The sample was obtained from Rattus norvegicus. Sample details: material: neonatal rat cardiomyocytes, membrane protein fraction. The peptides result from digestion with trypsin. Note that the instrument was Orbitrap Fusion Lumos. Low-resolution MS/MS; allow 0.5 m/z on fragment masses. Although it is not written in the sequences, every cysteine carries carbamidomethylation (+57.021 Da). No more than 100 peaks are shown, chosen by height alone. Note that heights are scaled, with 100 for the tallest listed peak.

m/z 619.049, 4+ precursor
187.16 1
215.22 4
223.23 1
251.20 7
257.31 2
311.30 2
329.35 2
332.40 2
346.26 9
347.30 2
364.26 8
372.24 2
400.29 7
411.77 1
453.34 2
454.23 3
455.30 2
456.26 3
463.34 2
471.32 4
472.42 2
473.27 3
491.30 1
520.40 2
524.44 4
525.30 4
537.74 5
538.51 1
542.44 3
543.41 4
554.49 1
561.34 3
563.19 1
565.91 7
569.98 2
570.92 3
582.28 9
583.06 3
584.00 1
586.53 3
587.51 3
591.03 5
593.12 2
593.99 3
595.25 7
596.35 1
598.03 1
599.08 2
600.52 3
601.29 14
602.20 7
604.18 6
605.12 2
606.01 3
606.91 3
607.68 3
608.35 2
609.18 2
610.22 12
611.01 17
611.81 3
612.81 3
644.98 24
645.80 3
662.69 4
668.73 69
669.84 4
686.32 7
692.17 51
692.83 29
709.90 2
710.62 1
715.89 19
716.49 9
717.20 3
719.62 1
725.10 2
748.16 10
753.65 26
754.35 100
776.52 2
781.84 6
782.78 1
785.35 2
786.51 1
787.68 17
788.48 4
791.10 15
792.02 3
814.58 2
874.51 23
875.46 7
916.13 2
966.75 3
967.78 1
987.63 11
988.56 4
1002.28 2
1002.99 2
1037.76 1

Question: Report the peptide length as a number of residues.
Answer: 24 amino acid residues.

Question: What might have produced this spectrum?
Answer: LTNAAATSGDGYRGQTSPHTPNEK, 0.99

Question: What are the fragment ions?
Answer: b2 (215.22); b4 (400.29); b5-H2O (453.34); b5-NH3 (454.23); b5 (471.32); b5+i (472.42); b6 (542.44); y16(3+) (582.28); y17(3+) (611.01); y18(3+) (644.98); b14(2+) or y19(3+) (668.73); y20(3+) (692.17); y21(3+) (715.89); y22(3+) (753.65); y23(3+) or b9 (787.68)

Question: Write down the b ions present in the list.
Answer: b2, b4, b5 and b6.